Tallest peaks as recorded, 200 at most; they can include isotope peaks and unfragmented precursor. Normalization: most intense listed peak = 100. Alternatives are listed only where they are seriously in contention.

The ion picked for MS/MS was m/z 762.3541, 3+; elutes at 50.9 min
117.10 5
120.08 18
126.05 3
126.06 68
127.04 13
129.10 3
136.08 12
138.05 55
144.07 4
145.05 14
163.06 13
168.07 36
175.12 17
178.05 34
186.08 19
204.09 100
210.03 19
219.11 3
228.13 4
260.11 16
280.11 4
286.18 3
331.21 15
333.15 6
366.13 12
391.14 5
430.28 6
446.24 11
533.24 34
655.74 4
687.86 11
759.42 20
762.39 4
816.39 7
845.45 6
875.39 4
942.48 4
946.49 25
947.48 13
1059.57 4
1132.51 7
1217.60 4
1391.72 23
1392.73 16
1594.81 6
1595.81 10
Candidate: FAN(HexNAc2Hex3)ITDNSVVGVR as its M+1 isotope, 0.90
Elemental formula: C94H154N20O45 | Explained intensity: 54% | Backbone bonds with an ion: 7 of 12 | Measured neutral mass: 2284.040 Da (M+1 peak) | Stretches of unproven order: F1-A2, D6-V9, G11-V12
Explained peaks: 120.08 -> F immonium | 138.05 -> HexNAc fragment | 144.07 -> HexNAc fragment | 168.07 -> HexNAc-2H2O | 175.12 -> y1 | 186.08 -> HexNAc-H2O | 204.09 -> HexNAc | 219.11 -> b2 | 228.13 -> NI internal | 331.21 -> y3 | 333.15 -> b3 | 430.28 -> y4 | 446.24 -> b4 | 845.45 -> y8 | 946.49 -> y9 | 1059.57 -> y10 | 1391.72 -> Y0 | 1392.73 -> Y0 M+1 | 1594.81 -> Y1 | 1595.81 -> Y1 M+1

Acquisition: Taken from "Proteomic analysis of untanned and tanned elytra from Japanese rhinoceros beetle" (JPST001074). The study asks how the protein composition of the elytra of the Japanese rhinoceros beetle changes during development. Untanned and tanned elytra were compared by proteomics. Sample conditions: material: elytra; time: tanned elytra stage; method: TripleTOF 5600. Digestion: trypsin.